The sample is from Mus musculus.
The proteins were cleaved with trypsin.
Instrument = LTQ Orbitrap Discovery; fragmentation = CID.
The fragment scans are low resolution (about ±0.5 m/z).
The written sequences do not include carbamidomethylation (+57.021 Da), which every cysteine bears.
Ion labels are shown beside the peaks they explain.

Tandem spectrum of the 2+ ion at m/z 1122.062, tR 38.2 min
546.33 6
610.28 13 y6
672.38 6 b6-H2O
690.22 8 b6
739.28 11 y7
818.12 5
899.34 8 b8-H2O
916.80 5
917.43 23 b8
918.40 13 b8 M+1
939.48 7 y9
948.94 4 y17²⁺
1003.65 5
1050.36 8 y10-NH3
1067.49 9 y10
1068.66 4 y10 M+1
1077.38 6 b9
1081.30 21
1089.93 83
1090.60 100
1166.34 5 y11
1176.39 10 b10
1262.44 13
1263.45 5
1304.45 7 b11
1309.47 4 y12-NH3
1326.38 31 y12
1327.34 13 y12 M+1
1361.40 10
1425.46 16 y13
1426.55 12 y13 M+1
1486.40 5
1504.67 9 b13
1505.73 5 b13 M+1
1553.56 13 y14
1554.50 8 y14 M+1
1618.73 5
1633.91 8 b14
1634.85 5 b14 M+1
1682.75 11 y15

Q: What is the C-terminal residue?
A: Lysine, K.

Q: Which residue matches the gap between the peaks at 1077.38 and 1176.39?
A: Difference 99.01, in line with valine (V) (residue mass 99.07).

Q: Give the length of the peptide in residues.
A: It contains 20 residues.

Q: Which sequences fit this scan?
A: FAQTLEKVCVQTVESGAM[Oxidation]TK
ID confidence: 99%

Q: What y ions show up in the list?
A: y6, y7, y9, y10, y11, y12, y13, y14, y15 and y17.

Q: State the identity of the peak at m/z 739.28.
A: The ion y7 accounts for m/z 739.28: the last 7 residues (ESGAMTK), charge 1+.

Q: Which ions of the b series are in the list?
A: b6, b8, b9, b10, b11, b13 and b14.

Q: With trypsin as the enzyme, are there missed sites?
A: 1 missed, following K7.